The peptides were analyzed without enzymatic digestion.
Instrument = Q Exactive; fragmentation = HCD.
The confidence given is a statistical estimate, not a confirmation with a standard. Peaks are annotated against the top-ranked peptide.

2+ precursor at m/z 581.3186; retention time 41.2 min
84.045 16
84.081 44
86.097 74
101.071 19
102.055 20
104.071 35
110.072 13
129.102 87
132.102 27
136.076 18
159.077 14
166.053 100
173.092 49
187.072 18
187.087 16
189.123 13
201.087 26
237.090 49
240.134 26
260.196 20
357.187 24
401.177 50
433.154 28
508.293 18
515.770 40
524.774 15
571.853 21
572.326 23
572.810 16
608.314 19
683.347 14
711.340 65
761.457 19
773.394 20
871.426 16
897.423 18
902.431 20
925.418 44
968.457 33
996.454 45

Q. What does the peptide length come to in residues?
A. It has 9 residues.

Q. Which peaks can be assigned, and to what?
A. 132.102 -> y1+ +L; 260.196 -> y2+ +K; 761.457 -> y6+; 401.177 -> b3+ +RED; 773.394 -> b6+ +PFK; 902.431 -> b7+ +E; 515.770 -> b8++ +K; 84.045 -> immonium E-H2O; 84.081 -> immonium K-NH3; 86.097 -> immonium L/I; 102.055 -> immonium E

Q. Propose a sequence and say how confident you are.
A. REDPFKEKL
How sure: 98%

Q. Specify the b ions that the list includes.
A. b3, b6, b7 and b8.

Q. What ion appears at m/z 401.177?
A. The peak at m/z 401.177 belongs to b3+, i.e. the first 3 residues (RED), charge 1+.

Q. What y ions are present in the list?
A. y1, y2 and y6.